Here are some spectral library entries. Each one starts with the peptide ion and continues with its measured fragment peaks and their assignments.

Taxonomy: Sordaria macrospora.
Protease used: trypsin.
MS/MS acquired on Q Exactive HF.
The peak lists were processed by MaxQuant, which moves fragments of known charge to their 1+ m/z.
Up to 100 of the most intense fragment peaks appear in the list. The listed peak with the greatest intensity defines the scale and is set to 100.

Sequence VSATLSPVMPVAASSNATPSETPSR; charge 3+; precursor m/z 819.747
169.098 5 b2-H2O+
169.134 27 PV-CO internal
169.149 2
171.113 1 VA internal
173.092 2 AT internal
175.119 12 y1+
181.098 10 TP-H2O internal
185.093 4 SP internal
185.166 5
186.088 2 NA internal
187.108 7 b2+
187.145 5 TL-CO internal
197.129 31 PV internal
199.109 2 TP internal
201.124 2 LS internal
202.083 4 SN internal
212.104 2
213.161 2
215.140 7 TL internal
228.136 2
230.116 1
235.145 1
240.135 10 b3-H2O+
242.114 11 SAT-H2O internal
244.166 4
254.151 2
260.123 10 SAT internal
268.166 20 PVA internal
275.103 2
284.161 15 SPV internal
292.131 12
305.078 2
327.204 2
328.168 11 PVM internal
337.187 5
339.203 11 PVAA internal
341.181 13 b4-H2O+
349.150 2
355.198 15
359.202 20 y3+
373.210 8 SATL internal
389.182 6
408.222 4
410.203 12
415.196 5
424.219 7
432.185 2
436.256 6
442.234 6 y4-H2O+
444.282 4 a5+
454.266 8 b5-H2O+
460.252 21 y4+
472.278 6 b5+
488.252 2
505.278 2
512.250 1
514.274 2
523.287 15
530.304 2
531.305 2
541.303 7 b6-H2O+
559.310 2 b6+
589.295 2 y5+
595.330 4 PVMPVA internal
611.318 2
628.320 1
666.363 2
670.354 1
676.323 7 y6+
682.356 2
698.346 2
737.415 1 b8-H2O+
753.403 2
755.391 4
756.356 2 y7-NH3+
773.380 100 y7+
830.398 2
868.456 4 b9-H2O+
874.427 32 y8+
886.464 4 b9+
887.456 1
945.463 14 y9+
960.467 2
961.477 13
1025.508 2
1059.514 8 y10+
1060.500 2
1074.553 13
1076.547 1
1112.533 2
1146.534 7 y11+
1188.645 2
1233.565 6 y12+
1304.604 2 y13+
1345.692 2
1346.711 5
1375.640 3 y14+
1554.758 1 y16-NH3+
1562.691 1
1571.758 3 y16+
Match confidence: 99%

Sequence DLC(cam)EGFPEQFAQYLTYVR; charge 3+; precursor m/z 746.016
157.134 3
158.093 5 y1-NH3+
161.037 3
175.105 4
175.120 56 y1+
177.104 4
183.077 4
183.112 12
185.165 3
187.144 3 LT-CO internal
191.118 10 FA-CO internal
197.129 3 LT-H2O internal
199.072 5
199.108 23 PE-CO internal
200.104 17 AQ internal
201.124 86 a2+
211.108 3 b2-H2O+
213.089 2
215.140 3 LT internal
219.113 6 FA internal
226.118 3
227.103 57 PE internal
229.119 20 b2+
231.114 4
237.124 4
240.099 6
241.081 4
244.130 15
245.130 4 FP internal
246.146 3
247.108 4
248.140 10
249.160 5
257.160 6 y2-NH3+
274.119 5
274.189 27 y2+
290.080 28 C(cam)E internal
298.140 12
305.078 8
327.129 6
327.169 4
347.102 42 C(cam)EG internal
347.172 11 QFA internal
355.162 100 PEQ internal
356.113 4
360.194 3
364.128 5
389.150 19 b3+
395.156 5
427.183 4
431.155 4
431.260 4
437.254 30 y3+
441.162 4
457.211 4
466.179 4
491.196 3
494.174 4 C(cam)EGF internal
502.230 13 FPEQ internal
518.193 4 b4+
528.243 3
530.333 3
538.301 75 y4+
573.271 4 PEQFA internal
575.214 4 b5+
591.193 4
651.385 86 y5+
677.266 3
694.287 4
696.275 3
701.324 15 PEQFAQ internal
704.272 3 b6-H2O+
722.273 21
814.449 92 y6+
816.469 3
848.323 3
873.519 3
874.522 11
925.480 5 y7-NH3+
942.511 49 y7+
943.501 17
951.526 4
1013.544 42 y8+
1014.562 17
1076.427 4
1160.608 39 y9+
1288.666 17 y10+
1514.745 3
1757.203 3
Match confidence: 99%

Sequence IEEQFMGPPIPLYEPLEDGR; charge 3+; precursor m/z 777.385
173.093 3
173.129 3
175.119 5 y1+
183.076 3
183.150 95 PI-CO internal
185.164 3
187.145 4
199.145 2
199.180 13
200.140 3
211.144 50 PI internal
212.103 3
212.141 5
213.160 4
215.139 12 a2+
217.137 3
227.175 3
232.141 63 y2+
240.099 3
241.080 3
243.135 20 b2+
252.135 18 GPP internal
268.165 4
271.140 3
277.153 4 LY internal
280.201 14
293.114 10 YE internal
308.197 13 PPI internal
337.225 17
347.167 11 y3+
365.218 5 GPPI internal
372.179 4 b3+
374.210 18 PLY internal
387.164 4
421.281 3 PIPL internal
455.213 4 PLED internal
475.260 4
500.236 4 b4+
503.248 17 PLYE internal
647.302 5 b5+
686.349 100 y6+
768.501 3
796.324 5
815.390 22 y7+
835.365 24 b7+
913.519 6
978.453 52 y8+
1091.540 3 y9+
1142.570 3 b10+
1188.599 60 y10+
1233.613 3
1535.383 4
1535.776 4 y14-NH3+
Match confidence: 99%

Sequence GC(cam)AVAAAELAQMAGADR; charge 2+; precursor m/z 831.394
120.082 10
129.102 67
130.087 9
133.043 10 imm(C(cam))
136.076 16
150.077 8
159.092 11
165.847 8
175.119 46 y1+
187.073 9 AD internal
198.089 80
214.579 10
218.059 12 b2+
224.420 12
234.144 11
269.124 12
289.097 100 b3+
313.186 91 LAQ internal
360.131 12
418.204 20 y4+
459.206 9 b5+
489.239 12 y5+
748.334 12 y7+
819.374 21 y8+
932.472 18 y9+
985.801 11
1061.516 17 y10+
1063.802 11
1132.536 16 y11+
1133.563 15
1203.591 18 y12+
1204.616 12
1274.621 35 y13+
1275.606 13
Match confidence: 99%

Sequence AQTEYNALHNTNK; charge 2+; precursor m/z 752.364
110.072 28 imm(H)
120.046 4
121.760 4
129.103 37 y1-H2O+
130.087 7 y1-NH3+
136.076 18 imm(Y)
147.113 9 y1+
166.050 23
172.107 4 a2+
183.077 70 b2-NH3+
185.092 4
200.104 100 b2+
203.104 6 TE-CO internal
212.105 4
213.087 8 TE-H2O internal
222.222 14
231.097 9 TE internal
252.109 9 HN internal
261.156 16 y2+
278.116 6 YN internal
281.872 4
283.140 17 b3-H2O+
284.126 7 b3-NH3+
301.151 16 b3+
362.206 8 y3+
395.158 6
412.182 4 b4-H2O+
476.245 25 y4+
549.676 4
613.305 33 y5+
726.386 6 y6+
797.427 9 y7+
911.472 6 y8+
1074.522 21 y9+
1203.566 5 y10+
1304.620 17 y11+
Match confidence: 99%